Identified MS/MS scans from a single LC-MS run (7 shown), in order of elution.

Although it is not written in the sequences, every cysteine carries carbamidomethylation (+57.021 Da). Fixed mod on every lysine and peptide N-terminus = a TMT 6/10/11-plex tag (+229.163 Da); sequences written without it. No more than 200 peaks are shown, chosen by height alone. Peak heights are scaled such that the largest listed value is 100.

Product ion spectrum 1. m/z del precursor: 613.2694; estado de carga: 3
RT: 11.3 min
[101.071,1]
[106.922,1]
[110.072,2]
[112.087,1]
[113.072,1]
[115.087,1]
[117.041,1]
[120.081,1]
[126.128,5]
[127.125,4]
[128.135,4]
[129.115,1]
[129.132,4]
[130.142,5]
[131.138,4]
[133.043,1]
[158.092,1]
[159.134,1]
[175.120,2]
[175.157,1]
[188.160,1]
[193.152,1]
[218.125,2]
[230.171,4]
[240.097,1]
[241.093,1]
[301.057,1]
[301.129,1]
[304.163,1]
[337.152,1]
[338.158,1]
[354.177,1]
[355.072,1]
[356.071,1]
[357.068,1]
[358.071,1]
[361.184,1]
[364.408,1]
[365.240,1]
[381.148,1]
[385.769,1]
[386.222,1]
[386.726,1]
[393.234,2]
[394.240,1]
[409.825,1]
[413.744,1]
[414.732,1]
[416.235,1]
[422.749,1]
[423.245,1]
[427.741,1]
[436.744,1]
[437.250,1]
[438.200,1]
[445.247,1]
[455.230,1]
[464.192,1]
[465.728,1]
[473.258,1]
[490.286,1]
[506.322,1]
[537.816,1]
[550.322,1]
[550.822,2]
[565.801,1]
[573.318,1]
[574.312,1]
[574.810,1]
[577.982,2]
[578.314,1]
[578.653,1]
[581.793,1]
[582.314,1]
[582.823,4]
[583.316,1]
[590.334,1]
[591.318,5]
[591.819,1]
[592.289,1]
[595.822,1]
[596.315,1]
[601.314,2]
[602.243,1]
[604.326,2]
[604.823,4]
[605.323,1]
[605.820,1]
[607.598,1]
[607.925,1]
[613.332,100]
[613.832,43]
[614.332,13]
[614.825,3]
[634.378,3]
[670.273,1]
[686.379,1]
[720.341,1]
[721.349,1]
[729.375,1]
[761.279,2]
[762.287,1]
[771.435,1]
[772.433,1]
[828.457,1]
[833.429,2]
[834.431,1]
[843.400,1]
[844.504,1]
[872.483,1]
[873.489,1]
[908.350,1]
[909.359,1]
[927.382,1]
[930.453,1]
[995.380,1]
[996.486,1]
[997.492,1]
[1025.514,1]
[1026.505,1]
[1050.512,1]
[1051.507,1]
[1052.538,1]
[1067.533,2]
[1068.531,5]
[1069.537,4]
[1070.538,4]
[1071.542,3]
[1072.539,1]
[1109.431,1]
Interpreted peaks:
m/z 175.120: y1
m/z 304.163: y2
m/z 464.192: y3
m/z 301.129: y4^2
m/z 761.279: y5
m/z 381.148: y5^2
m/z 908.350: y6
m/z 995.380: y7
m/z 1109.431: y8
m/z 416.235: b2
m/z 473.258: b3
m/z 601.314: b4
m/z 729.375: b5
m/z 843.400: b6
m/z 930.453: b7
m/z 158.092: y1-17
m/z 573.318: a4
m/z 607.598: precursor-17^3
m/z 101.071: Imm-Q
m/z 110.072: Imm-H
m/z 112.087: Imm-R-17
m/z 120.081: Imm-F
m/z 129.115: Imm-R
m/z 133.043: Imm-C(cam)
m/z 230.171: cleaved tag
m/z 126.128: reporter
m/z 127.125: reporter
m/z 128.135: reporter
m/z 129.132: reporter
m/z 130.142: reporter
m/z 131.138: reporter
m/z 762.287: y5 M+1
m/z 909.359: y6 M+1
Top candidate: ADGQQNSFCHCER (confidence 0.99)
Molecular formula: C70[13C]4H113N24[15N]O26S2
Stretches of unproven order: A1-D2

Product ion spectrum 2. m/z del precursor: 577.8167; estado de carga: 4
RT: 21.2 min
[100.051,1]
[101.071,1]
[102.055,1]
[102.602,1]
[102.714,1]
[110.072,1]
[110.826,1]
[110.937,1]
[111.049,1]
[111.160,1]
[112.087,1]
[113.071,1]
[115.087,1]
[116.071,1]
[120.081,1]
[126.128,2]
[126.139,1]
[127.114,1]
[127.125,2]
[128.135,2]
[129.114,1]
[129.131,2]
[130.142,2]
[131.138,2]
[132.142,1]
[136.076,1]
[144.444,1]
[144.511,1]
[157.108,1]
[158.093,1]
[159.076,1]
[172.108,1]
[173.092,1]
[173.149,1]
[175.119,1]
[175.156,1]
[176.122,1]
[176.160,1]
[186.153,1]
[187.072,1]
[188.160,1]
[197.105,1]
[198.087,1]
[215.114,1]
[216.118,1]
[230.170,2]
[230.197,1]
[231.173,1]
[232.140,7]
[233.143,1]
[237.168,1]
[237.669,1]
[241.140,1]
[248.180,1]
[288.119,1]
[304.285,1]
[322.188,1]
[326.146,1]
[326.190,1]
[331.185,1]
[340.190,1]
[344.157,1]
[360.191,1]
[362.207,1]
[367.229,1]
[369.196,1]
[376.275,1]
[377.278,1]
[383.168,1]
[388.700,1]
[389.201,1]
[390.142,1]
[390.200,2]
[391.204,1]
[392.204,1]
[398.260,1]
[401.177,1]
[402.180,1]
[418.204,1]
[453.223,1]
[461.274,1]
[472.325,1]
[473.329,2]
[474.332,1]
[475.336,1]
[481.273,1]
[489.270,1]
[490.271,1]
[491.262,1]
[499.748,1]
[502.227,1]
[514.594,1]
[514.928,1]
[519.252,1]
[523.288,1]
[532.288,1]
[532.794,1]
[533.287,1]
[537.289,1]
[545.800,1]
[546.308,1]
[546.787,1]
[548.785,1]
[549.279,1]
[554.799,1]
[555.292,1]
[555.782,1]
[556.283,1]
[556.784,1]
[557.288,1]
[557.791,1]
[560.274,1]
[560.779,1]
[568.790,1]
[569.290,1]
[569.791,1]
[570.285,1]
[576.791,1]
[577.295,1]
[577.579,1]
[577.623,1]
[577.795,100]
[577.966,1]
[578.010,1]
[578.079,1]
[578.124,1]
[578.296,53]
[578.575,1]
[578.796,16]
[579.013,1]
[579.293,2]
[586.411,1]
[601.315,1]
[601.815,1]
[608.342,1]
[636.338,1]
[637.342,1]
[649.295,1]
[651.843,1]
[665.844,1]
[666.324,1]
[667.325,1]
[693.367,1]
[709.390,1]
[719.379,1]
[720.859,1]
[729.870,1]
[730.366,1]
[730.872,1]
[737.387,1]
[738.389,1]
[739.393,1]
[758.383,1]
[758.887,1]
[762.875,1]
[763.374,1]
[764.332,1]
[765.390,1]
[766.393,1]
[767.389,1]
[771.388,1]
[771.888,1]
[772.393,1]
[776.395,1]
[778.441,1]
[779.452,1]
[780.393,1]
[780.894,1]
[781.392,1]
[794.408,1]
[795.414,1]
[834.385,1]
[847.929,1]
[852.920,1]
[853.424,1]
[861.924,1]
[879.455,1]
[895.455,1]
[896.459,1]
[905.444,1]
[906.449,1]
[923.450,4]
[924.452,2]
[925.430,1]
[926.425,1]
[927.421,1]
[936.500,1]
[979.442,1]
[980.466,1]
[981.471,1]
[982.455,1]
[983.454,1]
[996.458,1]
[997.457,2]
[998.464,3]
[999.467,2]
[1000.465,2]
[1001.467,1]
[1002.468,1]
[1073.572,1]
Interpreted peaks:
m/z 376.275: y1
m/z 473.329: y2
m/z 237.168: y2^2
m/z 586.411: y3
m/z 367.229: b1
m/z 481.273: b2
m/z 241.140: b2^2
m/z 340.190: b4^2
m/z 778.441: b5
m/z 1073.572: b8
m/z 537.289: b8^2
m/z 601.315: b9^2
m/z 665.844: b10^2
m/z 729.870: b11^2
m/z 780.393: b12^2
m/z 861.924: b13^2
m/z 545.800: y7-17^2
m/z 331.185: b4-18^2
m/z 720.859: b11-18^2
m/z 771.388: b12-18^2
m/z 852.920: b13-18^2
m/z 101.071: Imm-Q
m/z 102.055: Imm-E
m/z 110.072: Imm-H
m/z 136.076: Imm-Y
m/z 230.170: cleaved tag
m/z 126.128: reporter
m/z 127.125: reporter
m/z 128.135: reporter
m/z 129.131: reporter
m/z 130.142: reporter
m/z 131.138: reporter
m/z 132.142: reporter M+1
m/z 231.173: cleaved tag M+1
m/z 237.669: y2^2 M+1
m/z 377.278: y1 M+1
m/z 474.332: y2 M+1
m/z 475.336: y2 M+2
m/z 601.815: b9^2 M+1
m/z 730.366: b11^2 M+1
m/z 730.872: b11^2 M+2
m/z 771.888: b12-18^2 M+1
m/z 772.393: b12-18^2 M+2
m/z 780.894: b12^2 M+1
m/z 781.392: b12^2 M+2
m/z 853.424: b13-18^2 M+1
Top candidate: HNPTVTGHQEQTYLPK (confidence 0.90)
Molecular formula: C97[13C]8H164N26[15N]2O30
Stretches of unproven order: P3-T4, T6-H8
Likely also present: CVFTGEGR [z=2] - y1 175.119, y2 232.140, y4 418.204, b2 489.270, y5 519.252, b3 636.338, y6 666.324, b4 737.387, y7 765.390, b5 794.408, b6 923.450, b7 980.466

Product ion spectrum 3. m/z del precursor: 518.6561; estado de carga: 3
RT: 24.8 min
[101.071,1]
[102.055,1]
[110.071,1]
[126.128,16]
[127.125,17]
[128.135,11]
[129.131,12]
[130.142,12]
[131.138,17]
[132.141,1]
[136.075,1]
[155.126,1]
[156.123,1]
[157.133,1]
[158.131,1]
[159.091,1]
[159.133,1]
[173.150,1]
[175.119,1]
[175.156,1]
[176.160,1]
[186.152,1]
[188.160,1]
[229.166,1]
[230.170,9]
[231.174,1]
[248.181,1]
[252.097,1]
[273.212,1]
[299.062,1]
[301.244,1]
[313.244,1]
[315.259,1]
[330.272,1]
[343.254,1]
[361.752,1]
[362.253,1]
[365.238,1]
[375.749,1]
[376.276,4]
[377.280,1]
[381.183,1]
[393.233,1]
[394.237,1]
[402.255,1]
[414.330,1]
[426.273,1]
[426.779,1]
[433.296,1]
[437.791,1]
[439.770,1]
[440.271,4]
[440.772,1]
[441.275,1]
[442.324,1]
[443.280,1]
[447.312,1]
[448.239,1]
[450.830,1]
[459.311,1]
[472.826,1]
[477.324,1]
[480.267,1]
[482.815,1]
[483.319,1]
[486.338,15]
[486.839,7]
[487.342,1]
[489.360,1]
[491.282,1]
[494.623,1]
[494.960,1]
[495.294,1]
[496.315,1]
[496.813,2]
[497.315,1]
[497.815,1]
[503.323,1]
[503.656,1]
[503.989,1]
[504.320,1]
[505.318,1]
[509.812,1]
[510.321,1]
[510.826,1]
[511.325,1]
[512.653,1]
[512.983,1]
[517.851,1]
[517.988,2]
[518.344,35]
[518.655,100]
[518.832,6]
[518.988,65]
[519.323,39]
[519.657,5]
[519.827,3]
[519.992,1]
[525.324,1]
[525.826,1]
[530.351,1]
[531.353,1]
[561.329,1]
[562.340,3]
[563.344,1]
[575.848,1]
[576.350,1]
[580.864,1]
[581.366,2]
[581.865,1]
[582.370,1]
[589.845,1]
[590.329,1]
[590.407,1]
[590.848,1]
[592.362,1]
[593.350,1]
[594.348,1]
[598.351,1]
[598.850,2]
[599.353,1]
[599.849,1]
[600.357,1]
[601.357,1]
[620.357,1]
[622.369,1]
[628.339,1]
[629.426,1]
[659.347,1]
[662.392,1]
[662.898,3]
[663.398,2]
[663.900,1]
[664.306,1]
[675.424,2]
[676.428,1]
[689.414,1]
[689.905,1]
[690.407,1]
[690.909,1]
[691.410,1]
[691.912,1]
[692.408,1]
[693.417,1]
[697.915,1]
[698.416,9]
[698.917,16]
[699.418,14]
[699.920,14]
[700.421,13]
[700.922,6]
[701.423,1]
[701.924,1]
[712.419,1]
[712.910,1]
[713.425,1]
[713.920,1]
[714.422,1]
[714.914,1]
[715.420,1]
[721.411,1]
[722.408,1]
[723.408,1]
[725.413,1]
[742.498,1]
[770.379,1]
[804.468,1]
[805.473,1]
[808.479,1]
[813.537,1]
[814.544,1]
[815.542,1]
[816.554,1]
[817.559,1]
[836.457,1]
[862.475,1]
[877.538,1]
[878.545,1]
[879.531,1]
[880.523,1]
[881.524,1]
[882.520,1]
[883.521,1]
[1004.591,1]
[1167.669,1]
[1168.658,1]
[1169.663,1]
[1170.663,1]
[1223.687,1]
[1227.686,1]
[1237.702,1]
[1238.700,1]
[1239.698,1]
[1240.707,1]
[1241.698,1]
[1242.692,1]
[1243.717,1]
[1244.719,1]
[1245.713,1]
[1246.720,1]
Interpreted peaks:
m/z 376.276: y1
m/z 505.318: y2
m/z 562.340: y3
m/z 675.424: y4
m/z 804.468: y5
m/z 581.366: y6^2
m/z 393.233: b1
m/z 375.749: b2^2
m/z 879.531: b3
m/z 440.271: b3^2
m/z 496.813: b4^2
m/z 525.324: b5^2
m/z 589.845: b6^2
m/z 365.238: a1
m/z 512.653: precursor-18^3
m/z 518.655: precursor^3
m/z 102.055: Imm-E
m/z 136.075: Imm-Y
m/z 230.170: cleaved tag
m/z 126.128: reporter
m/z 127.125: reporter
m/z 128.135: reporter
m/z 129.131: reporter
m/z 130.142: reporter
m/z 131.138: reporter
m/z 132.141: reporter M+1
m/z 231.174: cleaved tag M+1
m/z 377.280: y1 M+1
m/z 394.237: b1 M+1
m/z 440.772: b3^2 M+1
m/z 441.275: b3^2 M+2
m/z 497.315: b4^2 M+1
m/z 497.815: b4^2 M+2
m/z 512.983: precursor-18^3 M+1
m/z 518.988: precursor^3 M+1
m/z 519.323: precursor^3 M+2
m/z 519.657: precursor^3 M+3
m/z 525.826: b5^2 M+1
m/z 563.344: y3 M+1
m/z 581.865: y6^2 M+1
m/z 582.370: y6^2 M+2
m/z 676.428: y4 M+1
m/z 805.473: y5 M+1
Top candidate: YKELGEK (confidence 0.99)
Molecular formula: C63[13C]12H123N12[15N]3O19
Stretches of unproven order: none

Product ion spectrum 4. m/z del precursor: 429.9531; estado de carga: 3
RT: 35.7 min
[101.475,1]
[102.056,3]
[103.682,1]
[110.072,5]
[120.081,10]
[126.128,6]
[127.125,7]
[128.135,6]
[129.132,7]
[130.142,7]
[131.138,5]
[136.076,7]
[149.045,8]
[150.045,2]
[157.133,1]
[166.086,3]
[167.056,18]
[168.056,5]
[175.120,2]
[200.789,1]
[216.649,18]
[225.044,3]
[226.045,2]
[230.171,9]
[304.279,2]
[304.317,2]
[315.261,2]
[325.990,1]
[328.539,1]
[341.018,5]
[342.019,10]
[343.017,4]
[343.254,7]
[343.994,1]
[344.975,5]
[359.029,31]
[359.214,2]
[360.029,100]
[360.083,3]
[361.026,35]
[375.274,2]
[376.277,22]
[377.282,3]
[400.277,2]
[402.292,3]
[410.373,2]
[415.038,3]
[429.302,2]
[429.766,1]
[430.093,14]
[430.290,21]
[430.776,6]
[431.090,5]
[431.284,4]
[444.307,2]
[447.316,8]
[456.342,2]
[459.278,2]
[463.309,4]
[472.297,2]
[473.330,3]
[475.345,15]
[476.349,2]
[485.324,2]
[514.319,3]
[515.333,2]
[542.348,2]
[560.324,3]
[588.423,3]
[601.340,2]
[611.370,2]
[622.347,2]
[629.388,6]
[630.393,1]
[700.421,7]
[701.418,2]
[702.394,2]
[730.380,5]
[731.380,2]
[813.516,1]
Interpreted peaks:
m/z 376.277: y1
m/z 475.345: y2
m/z 588.423: y3
m/z 343.254: b1
m/z 485.324: b3
m/z 542.348: b4
m/z 629.388: b5
m/z 700.421: b6
m/z 813.516: b7
m/z 611.370: b5-18
m/z 315.261: a1
m/z 230.171: cleaved tag
m/z 126.128: reporter
m/z 127.125: reporter
m/z 128.135: reporter
m/z 129.132: reporter
m/z 130.142: reporter
m/z 131.138: reporter
m/z 377.282: y1 M+1
m/z 476.349: y2 M+1
m/z 630.393: b5 M+1
m/z 701.418: b6 M+1
Top candidate: LAAGSAIVK (confidence 0.99)
Molecular formula: C53[13C]8H108N12[15N]2O15
Stretches of unproven order: none

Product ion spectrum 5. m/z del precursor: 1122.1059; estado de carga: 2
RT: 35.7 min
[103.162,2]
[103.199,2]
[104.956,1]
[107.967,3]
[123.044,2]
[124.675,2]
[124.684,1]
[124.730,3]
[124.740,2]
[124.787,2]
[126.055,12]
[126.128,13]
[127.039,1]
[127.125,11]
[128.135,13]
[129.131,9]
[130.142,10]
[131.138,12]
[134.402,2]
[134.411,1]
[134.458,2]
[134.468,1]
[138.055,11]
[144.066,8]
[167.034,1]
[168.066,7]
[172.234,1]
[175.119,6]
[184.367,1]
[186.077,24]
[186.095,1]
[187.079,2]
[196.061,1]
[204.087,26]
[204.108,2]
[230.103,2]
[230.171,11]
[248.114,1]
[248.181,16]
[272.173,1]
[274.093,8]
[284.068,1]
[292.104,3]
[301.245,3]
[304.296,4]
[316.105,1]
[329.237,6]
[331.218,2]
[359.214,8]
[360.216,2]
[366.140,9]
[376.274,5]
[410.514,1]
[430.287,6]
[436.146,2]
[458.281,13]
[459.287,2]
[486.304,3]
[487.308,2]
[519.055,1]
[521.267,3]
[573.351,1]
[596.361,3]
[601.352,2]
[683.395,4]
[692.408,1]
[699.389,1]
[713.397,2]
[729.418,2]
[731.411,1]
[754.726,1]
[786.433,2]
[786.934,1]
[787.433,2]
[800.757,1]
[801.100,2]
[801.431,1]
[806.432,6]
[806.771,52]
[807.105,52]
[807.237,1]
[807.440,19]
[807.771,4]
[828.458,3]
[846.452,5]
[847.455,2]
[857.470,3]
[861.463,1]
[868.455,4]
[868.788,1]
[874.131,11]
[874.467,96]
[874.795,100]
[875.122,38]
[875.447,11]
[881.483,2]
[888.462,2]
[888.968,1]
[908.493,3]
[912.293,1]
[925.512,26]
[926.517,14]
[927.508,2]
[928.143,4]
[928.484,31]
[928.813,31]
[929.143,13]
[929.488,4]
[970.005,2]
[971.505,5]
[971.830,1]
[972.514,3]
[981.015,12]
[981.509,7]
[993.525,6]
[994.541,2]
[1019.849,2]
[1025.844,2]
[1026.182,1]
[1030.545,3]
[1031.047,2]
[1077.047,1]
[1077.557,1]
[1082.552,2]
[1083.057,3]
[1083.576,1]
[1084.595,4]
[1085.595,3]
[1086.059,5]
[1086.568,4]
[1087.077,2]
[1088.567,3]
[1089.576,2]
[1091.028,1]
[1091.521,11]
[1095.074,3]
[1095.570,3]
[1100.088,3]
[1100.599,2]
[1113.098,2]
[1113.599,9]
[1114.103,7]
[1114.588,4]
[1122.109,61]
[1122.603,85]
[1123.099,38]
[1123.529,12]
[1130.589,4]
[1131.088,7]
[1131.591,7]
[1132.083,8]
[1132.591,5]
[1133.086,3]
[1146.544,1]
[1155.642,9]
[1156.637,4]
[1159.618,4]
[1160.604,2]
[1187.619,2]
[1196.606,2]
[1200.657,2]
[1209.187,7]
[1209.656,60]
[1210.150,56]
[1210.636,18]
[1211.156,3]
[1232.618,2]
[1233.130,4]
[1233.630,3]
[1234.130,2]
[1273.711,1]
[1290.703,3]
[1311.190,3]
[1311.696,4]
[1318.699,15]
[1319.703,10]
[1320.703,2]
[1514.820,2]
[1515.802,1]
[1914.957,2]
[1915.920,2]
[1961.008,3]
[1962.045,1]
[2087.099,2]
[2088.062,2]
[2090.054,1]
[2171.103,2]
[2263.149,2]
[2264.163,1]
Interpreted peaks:
m/z 175.119: y1
m/z 486.304: y4
m/z 731.411: y7
m/z 828.458: y8
m/z 925.512: y9
m/z 1088.567: y10
m/z 1159.618: y11
m/z 1914.957: y19
m/z 329.237: b1
m/z 430.287: b2
m/z 601.352: b4
m/z 786.433: b6
m/z 857.470: b7
m/z 971.505: b8
m/z 1084.595: b9
m/z 1155.642: b10
m/z 1318.699: b11
m/z 713.397: y7-18
m/z 908.493: y9-17
m/z 301.245: a1
m/z 1290.703: a11
m/z 1113.098: precursor-18^2
m/z 1113.599: precursor-17^2
m/z 1122.109: precursor^2
m/z 230.171: cleaved tag
m/z 126.128: reporter
m/z 127.125: reporter
m/z 128.135: reporter
m/z 129.131: reporter
m/z 130.142: reporter
m/z 131.138: reporter
m/z 487.308: y4 M+1
m/z 787.433: b6 M+1
m/z 926.517: y9 M+1
m/z 972.514: b8 M+1
m/z 1085.595: b9 M+1
m/z 1089.576: y10 M+1
m/z 1114.103: precursor-17^2 M+1
m/z 1122.603: precursor^2 M+1
m/z 1123.099: precursor^2 M+2
m/z 1156.637: b10 M+1
m/z 1319.703: b11 M+1
m/z 1320.703: b11 M+2
Top candidate: VTGNQGANIAYPPGSTPTIR (confidence 0.90)
Molecular formula: C95[13C]4H160N27[15N]O31
Stretches of unproven order: G3-N4, Q5-G6, G14-T16, P17-I19

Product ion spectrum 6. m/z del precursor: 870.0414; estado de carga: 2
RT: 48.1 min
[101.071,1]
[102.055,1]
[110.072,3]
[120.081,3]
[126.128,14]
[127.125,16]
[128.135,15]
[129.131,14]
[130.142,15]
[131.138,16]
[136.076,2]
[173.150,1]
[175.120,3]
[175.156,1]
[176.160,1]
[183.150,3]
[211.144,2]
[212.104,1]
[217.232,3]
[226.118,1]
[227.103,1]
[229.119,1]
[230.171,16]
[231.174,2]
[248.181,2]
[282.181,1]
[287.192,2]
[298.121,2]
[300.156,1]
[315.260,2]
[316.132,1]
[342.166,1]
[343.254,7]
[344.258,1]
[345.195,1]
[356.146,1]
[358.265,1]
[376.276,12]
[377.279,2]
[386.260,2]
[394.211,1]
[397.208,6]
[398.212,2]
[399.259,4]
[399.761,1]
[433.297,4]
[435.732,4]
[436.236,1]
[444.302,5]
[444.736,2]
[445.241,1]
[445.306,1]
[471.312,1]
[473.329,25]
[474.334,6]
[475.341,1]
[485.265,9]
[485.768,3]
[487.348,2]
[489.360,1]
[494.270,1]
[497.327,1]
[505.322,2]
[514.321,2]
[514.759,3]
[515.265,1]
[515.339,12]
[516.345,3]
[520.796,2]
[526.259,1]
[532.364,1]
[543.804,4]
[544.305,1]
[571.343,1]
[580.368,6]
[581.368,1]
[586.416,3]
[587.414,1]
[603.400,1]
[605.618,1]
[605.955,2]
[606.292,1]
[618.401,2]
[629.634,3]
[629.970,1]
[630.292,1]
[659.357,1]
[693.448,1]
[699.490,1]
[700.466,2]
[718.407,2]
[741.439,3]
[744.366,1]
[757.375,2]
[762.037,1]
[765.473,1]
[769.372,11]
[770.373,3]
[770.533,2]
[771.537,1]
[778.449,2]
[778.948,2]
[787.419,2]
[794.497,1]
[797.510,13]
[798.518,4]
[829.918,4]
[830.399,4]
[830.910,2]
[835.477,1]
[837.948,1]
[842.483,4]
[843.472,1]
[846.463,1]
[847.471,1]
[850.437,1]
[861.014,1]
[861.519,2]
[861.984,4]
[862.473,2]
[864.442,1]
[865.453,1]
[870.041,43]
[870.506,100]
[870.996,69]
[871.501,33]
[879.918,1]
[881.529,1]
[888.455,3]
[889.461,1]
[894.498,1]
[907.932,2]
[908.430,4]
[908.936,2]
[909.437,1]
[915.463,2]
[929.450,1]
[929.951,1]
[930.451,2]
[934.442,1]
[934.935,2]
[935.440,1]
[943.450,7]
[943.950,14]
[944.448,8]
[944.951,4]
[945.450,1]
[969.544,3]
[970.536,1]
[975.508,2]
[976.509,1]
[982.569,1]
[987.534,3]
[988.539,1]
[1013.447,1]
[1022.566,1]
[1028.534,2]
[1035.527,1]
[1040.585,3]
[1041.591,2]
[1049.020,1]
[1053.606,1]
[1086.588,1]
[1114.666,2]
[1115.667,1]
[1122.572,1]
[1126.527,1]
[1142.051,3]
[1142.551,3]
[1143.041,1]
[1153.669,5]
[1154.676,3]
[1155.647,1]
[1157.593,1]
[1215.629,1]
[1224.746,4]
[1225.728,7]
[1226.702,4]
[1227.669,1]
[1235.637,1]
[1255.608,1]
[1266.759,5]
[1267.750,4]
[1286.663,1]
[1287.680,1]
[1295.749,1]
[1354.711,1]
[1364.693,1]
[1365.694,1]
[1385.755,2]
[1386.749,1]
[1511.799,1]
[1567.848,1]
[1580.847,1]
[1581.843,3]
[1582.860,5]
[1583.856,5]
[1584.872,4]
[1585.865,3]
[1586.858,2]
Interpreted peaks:
m/z 376.276: y1
m/z 473.329: y2
m/z 586.416: y3
m/z 699.490: y4
m/z 770.533: y5
m/z 1224.746: y9
m/z 343.254: b1
m/z 444.302: b2
m/z 515.339: b3
m/z 741.439: b5
m/z 969.544: b7
m/z 1040.585: b8
m/z 1153.669: b9
m/z 1266.759: b10
m/z 358.265: y1-18
m/z 497.327: b3-18
m/z 1022.566: b8-18
m/z 315.260: a1
m/z 487.348: a3
m/z 861.519: precursor-17^2
m/z 870.041: precursor^2
m/z 300.156: int EVA
m/z 356.146: int PEE
m/z 102.055: Imm-E
m/z 230.171: cleaved tag
m/z 126.128: reporter
m/z 127.125: reporter
m/z 128.135: reporter
m/z 129.131: reporter
m/z 130.142: reporter
m/z 131.138: reporter
m/z 231.174: cleaved tag M+1
m/z 344.258: b1 M+1
m/z 377.279: y1 M+1
m/z 445.306: b2 M+1
m/z 474.334: y2 M+1
m/z 516.345: b3 M+1
m/z 587.414: y3 M+1
m/z 771.537: y5 M+1
m/z 1041.591: b8 M+1
m/z 1154.676: b9 M+1
Top candidate: LTAPEEVALLPK (confidence 0.99)
Molecular formula: C75[13C]8H141N15[15N]2O22
Stretches of unproven order: P4-E5, E6-V7
Likely also present: GTEAAGATVVEAVPMSLPPQVK [z=3] - y2 475.341, y3 603.400, b5 659.357, b7 787.419, y5 797.510, b9 987.534, y9 1225.728, b13 1385.755

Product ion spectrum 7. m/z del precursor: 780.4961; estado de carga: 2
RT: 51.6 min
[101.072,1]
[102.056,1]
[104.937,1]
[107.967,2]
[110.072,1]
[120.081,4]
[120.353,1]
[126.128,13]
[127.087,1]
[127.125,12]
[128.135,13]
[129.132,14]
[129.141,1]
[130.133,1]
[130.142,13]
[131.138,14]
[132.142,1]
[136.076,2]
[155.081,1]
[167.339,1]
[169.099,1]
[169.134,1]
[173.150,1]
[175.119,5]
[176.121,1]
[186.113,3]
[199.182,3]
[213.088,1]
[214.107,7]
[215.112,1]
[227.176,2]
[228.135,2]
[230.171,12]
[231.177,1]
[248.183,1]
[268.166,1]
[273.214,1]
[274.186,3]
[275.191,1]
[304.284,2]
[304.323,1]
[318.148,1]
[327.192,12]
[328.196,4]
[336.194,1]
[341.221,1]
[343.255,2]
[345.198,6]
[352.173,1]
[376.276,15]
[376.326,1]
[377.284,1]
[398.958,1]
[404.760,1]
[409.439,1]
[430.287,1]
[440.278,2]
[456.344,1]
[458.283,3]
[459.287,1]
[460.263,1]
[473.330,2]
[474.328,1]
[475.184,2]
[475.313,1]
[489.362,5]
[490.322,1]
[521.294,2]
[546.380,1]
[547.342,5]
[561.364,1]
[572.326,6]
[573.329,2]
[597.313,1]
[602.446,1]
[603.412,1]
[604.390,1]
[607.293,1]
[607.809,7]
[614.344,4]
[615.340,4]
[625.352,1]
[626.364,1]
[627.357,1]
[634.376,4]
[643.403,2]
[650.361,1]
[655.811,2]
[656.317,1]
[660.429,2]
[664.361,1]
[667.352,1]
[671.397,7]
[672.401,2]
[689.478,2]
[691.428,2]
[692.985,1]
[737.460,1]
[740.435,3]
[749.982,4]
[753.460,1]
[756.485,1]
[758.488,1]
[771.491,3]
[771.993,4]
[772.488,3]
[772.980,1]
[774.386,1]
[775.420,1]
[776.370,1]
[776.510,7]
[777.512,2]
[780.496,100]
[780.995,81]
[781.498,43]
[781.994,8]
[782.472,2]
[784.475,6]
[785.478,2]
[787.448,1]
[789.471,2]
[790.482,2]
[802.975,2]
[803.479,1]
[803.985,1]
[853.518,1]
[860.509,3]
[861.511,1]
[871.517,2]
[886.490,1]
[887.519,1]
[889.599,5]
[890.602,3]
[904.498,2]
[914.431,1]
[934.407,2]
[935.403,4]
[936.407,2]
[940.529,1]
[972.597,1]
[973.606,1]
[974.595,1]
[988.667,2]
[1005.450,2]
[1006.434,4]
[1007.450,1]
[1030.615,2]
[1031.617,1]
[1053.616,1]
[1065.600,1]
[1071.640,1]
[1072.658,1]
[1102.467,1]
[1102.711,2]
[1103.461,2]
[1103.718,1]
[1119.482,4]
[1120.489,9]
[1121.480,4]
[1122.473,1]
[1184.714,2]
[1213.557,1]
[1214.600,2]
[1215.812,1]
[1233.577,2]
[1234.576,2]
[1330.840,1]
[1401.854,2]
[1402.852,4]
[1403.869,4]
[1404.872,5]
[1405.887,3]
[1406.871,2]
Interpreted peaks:
m/z 376.276: y1
m/z 489.362: y2
m/z 602.446: y3
m/z 689.478: y4
m/z 776.510: y5
m/z 889.599: y6
m/z 988.667: y7
m/z 1102.711: y8
m/z 345.198: b1
m/z 458.283: b2
m/z 572.326: b3
m/z 671.397: b4
m/z 784.475: b5
m/z 871.517: b6
m/z 1071.640: b8
m/z 1184.714: b9
m/z 440.278: b2-18
m/z 940.529: b7-18
m/z 1053.616: b8-18
m/z 430.287: a2
m/z 643.403: a4
m/z 756.485: a5
m/z 771.491: precursor-18^2
m/z 780.496: precursor^2
m/z 230.171: cleaved tag
m/z 126.128: reporter
m/z 127.125: reporter
m/z 128.135: reporter
m/z 129.132: reporter
m/z 129.141: reporter
m/z 130.133: reporter
m/z 130.142: reporter
m/z 131.138: reporter
m/z 132.142: reporter M+1
m/z 231.177: cleaved tag M+1
m/z 459.287: b2 M+1
m/z 573.329: b3 M+1
m/z 672.401: b4 M+1
m/z 771.993: precursor-18^2 M+1
m/z 772.488: precursor-18^2 M+2
m/z 777.512: y5 M+1
m/z 780.995: precursor^2 M+1
m/z 781.498: precursor^2 M+2
m/z 781.994: precursor^2 M+3
m/z 785.478: b5 M+1
m/z 890.602: y6 M+1
m/z 1103.718: y8 M+1
Top candidate: DLNVISSLLK (confidence 0.99)
Molecular formula: C65[13C]8H128N14[15N]2O20
Stretches of unproven order: none

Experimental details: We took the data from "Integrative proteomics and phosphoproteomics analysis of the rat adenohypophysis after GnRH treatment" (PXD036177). Species sampled: Rattus norvegicus. The sample: material: adenohypophysis; multiplexed conditions: negative control and GnRH (gonadorelin) treated. Enzyme used for proteolysis: trypsin. Spectra were recorded on Q Exactive HF using HCD fragmentation.